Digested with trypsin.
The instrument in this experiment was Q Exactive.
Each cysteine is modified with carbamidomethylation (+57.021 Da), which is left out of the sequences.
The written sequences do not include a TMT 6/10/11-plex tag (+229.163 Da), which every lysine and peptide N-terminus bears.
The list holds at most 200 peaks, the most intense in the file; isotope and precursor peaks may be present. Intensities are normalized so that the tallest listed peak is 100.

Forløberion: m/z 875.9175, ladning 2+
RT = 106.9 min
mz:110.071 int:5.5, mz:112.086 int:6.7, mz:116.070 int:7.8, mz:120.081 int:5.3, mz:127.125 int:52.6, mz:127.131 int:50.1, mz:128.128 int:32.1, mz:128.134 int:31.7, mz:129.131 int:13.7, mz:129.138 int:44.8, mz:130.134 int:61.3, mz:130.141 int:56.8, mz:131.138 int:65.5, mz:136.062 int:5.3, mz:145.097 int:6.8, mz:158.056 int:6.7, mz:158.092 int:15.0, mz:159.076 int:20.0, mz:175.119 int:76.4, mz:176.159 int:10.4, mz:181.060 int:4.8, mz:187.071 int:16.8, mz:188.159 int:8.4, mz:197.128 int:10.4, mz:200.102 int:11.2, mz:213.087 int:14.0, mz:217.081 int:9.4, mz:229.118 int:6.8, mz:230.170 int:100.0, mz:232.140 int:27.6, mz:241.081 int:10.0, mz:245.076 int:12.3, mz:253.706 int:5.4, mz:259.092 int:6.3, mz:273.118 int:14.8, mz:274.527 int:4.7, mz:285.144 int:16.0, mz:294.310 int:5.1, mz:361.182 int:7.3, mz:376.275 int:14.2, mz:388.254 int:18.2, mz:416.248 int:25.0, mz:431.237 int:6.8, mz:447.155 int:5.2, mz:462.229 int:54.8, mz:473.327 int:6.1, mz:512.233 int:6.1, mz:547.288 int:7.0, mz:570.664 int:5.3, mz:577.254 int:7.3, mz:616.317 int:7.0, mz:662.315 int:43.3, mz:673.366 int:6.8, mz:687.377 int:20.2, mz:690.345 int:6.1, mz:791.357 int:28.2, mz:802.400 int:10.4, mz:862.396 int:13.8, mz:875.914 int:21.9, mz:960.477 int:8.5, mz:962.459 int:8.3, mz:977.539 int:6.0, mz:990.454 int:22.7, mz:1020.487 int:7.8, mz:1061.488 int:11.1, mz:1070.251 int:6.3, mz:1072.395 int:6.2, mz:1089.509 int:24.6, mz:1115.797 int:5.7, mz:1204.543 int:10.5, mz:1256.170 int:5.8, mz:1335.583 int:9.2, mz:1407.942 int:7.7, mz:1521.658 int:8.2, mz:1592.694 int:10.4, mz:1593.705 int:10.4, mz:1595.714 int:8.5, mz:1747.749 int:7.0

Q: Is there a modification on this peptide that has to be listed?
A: No modifications to list.

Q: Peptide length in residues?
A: The peptide is 13 residues long.

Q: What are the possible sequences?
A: WMDEAQALDTADR
Certainty: 99%
Next best: none in contention

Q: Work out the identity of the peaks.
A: cleaved tag 230.17; y1 175.12; reporter 131.14; reporter 130.13; reporter 130.14; y4 462.23; reporter 127.13; reporter 127.13; reporter 129.14; b3 662.32; reporter 128.13; reporter 128.13; b4 791.36; b1 416.25; y10 1089.51; b6 990.45; precursor^2 875.91; internal AD-CO 159.08; a1 388.25; internal AD 187.07; y1-NH3 158.09; y2-NH3 273.12; b5 862.40; reporter 129.13; internal DE 245.08; internal AQ 200.10; b7 1061.49; y11 1204.54; internal DT 217.08; y12 1335.58; y9 960.48; a6 962.46; y5 577.25; y3 361.18; b2 547.29; internal LD 229.12; immonium R-NH3 112.09; y6 690.35; internal MDEA 447.16